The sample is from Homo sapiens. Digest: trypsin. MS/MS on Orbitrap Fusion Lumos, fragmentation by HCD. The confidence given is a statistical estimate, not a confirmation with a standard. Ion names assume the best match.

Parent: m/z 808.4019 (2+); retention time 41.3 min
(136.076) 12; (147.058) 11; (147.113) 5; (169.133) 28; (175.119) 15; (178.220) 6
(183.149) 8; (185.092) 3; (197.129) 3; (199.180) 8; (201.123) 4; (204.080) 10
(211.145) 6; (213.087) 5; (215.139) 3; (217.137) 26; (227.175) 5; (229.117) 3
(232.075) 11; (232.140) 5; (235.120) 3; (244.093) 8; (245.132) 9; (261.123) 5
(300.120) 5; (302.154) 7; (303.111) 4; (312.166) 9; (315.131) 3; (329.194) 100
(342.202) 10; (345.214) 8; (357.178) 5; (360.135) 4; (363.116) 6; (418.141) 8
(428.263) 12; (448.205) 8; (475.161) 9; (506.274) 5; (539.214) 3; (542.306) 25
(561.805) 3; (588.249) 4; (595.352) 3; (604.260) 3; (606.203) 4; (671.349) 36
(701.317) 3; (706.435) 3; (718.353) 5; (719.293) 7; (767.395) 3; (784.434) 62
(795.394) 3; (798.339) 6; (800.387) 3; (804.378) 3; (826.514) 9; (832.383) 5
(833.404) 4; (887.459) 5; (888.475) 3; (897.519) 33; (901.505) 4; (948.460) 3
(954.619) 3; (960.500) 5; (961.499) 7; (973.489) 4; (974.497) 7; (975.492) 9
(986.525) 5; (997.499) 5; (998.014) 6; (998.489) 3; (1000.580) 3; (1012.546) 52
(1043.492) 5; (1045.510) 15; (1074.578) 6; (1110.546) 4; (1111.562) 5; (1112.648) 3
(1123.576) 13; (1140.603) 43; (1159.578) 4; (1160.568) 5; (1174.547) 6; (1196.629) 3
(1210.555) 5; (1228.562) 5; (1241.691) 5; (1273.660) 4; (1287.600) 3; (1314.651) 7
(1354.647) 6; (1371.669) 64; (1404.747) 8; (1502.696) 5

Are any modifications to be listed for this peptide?
Yes. To report: propionamide on C4.

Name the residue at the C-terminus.
It is arginine (R).

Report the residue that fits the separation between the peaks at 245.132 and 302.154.
Gap of 57.022 observed, consistent with residue mass 57.021 for glycine (G).

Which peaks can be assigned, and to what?
175.119  y1 +R
232.140  y2 +G
329.194  y3 +P
428.263  y4 +V
542.306  y5 +N
671.349  y6 +E
784.434  y7 +L
897.519  y8 +I
1012.546  y9 +D
1140.603  y10 +Q
1314.651  y11 +C[+71.0371]
1371.669  y12 +G
245.132  b2 +LM
302.154  b3 +G
604.260  b5 +C[+71.0371]Q
719.293  b6 +D
1287.600  b11
312.166  y3-NH3
1123.576  y10-NH3
561.805  y10-H2O^2+
1354.647  y12-NH3
217.137  a2
169.133  int. VP-CO
197.129  int. VP
199.180  int. IL-CO
201.123  int. DI-CO
204.080  int. GC[+71.0371]-CO
227.175  int. IL
229.117  int. DI
232.075  int. GC[+71.0371]
244.093  int. QD
303.111  int. C[+71.0371]Q
342.202  int. DIL
357.178  int. QDI
360.135  int. GC[+71.0371]Q
363.116  int. MGC[+71.0371]
418.141  int. C[+71.0371]QD
475.161  int. GC[+71.0371]QD

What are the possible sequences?
LMGC[+71.0371]QDILENVPGR (prob. 0.90)

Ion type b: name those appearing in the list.
b2, b3, b5, b6 and b11.

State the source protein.
Serine/threonine-protein kinase N2 (PKN2, Q16513), residues 335 to 348.